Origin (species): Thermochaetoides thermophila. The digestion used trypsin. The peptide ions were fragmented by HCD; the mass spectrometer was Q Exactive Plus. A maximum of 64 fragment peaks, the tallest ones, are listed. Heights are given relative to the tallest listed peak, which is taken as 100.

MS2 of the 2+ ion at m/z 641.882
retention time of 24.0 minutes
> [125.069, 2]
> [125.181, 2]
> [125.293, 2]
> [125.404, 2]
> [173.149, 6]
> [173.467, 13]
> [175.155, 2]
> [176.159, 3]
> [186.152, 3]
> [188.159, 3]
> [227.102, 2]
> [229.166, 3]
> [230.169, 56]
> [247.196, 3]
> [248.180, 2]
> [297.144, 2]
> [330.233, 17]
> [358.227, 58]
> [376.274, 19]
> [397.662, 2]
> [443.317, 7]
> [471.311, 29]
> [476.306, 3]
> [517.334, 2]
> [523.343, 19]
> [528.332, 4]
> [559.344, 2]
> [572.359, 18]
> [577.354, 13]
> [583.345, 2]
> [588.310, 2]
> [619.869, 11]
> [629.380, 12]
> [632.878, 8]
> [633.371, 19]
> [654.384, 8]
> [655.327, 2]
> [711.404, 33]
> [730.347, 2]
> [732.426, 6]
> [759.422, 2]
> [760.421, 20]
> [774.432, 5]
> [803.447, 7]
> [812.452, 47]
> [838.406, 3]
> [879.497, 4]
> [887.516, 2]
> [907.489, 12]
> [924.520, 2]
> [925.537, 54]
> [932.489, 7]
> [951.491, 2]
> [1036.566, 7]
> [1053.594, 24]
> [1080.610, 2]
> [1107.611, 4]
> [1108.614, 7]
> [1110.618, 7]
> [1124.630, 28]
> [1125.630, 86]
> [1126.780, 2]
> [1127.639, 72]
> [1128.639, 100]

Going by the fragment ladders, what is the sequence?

The precursor at m/z 641.882 with charge 2+ has a neutral mass of 1281.749 Da.

Reading the y ions from the C-terminus, with water plus a proton (19.018) as the start:
y1 376.274: +357.256 = K(+229.16)
y2 523.343: +147.069 = F
y3 654.384: +131.041 = M
y4 711.404: +57.020 = G
y5 812.452: +101.048 = T
y6 925.537: +113.085 = L/I
Remaining mass between the last y ion and MH+: 357.22 = Q with the terminal +229.16

b series, reading in from the N-terminus, initial value a proton (1.007):
b1 358.227: +357.220 = Q with the terminal +229.16
b2 471.311: +113.084 = L/I
b3 572.359: +101.048 = T
b4 629.380: +57.021 = G
b5 760.421: +131.041 = M
b6 907.489: +147.068 = F
From the last b ion to the whole peptide (MH+, less water): 357.26 = K(+229.16)

Match: (tmt)-QLTGMFK(tmt), calculated mass 1281.752 Da. The masses do not tell L from I, so that choice is not read from the ladders.

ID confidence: very strong
Peak labels: tag ion at 230.169 | a1 at 330.233 | b1 at 358.227 | y1 at 376.274 | a2 at 443.317 | b2 at 471.311 | y2 at 523.343 | b3 at 572.359 | b4 at 629.380 | prec-H2O^2 at 632.878 | prec-NH3^2 at 633.371 | y3 at 654.384 | y4 at 711.404 | a5 at 732.426 | b5 at 760.421 | y5 at 812.452 | a6 at 879.497 | b6 at 907.489 | y6 at 925.537